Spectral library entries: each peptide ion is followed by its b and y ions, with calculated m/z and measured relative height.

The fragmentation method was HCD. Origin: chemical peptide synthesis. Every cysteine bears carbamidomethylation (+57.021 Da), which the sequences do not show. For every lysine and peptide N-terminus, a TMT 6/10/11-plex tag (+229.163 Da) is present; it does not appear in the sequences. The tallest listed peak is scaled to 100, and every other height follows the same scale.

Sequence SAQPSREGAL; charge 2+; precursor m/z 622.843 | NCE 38
<peaks>
    132.102|9% y1
    317.202|27% b1
    388.239|36% b2
    428.746|18% b6++
    493.267|18% b7++
    516.298|100% b3
    521.778|9% b8++
    557.296|18% b9++
    700.383|18% b5
    729.389|45% y7
    857.448|18% y8
    928.485|18% y9
</peaks>

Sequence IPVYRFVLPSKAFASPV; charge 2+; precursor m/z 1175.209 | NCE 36
<peaks>
    215.139|27% y2
    302.171|8% y3
    343.254|100% b1
    440.307|4% b2
    539.375|6% b3
    702.439|4% b4
    858.540|10% b5
    880.055|44% b11++
    915.574|60% b12++
    948.572|4% y7
    989.108|81% b13++
    1004.085|21% y16++
    1005.608|4% b6
    1024.627|67% b14++
    1035.604|2% y8
    1068.143|62% b15++
    1104.677|6% b7
    1116.669|4% b16++
    1132.656|23% y9
    1217.761|21% b8
    1245.740|8% y10
    1401.846|2% b10
</peaks>

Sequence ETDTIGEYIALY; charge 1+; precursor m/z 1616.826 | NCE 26
<peaks>
    359.213|5% b1
    575.287|21% b3
    676.335|13% b4
    771.392|5% y6
    789.419|38% b5
    846.441|11% b6
    975.483|49% b7
    1138.547|70% b8
    1251.631|100% b9
    1322.668|92% b10
    1435.752|92% b11
</peaks>

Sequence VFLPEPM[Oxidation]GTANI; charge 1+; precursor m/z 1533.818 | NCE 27
<peaks>
    329.239|12% b1
    476.307|27% b2
    589.391|94% b3
    686.444|5% b4
    719.339|70% y7
    815.486|100% b5
    848.382|1% y8
    912.539|3% b6
    945.435|83% y9
    1058.519|14% y10
    1059.575|10% b7
    1116.596|4% b8
    1205.587|11% y11
    1217.644|11% b9
    1288.681|9% b10
    1402.724|13% b11
</peaks>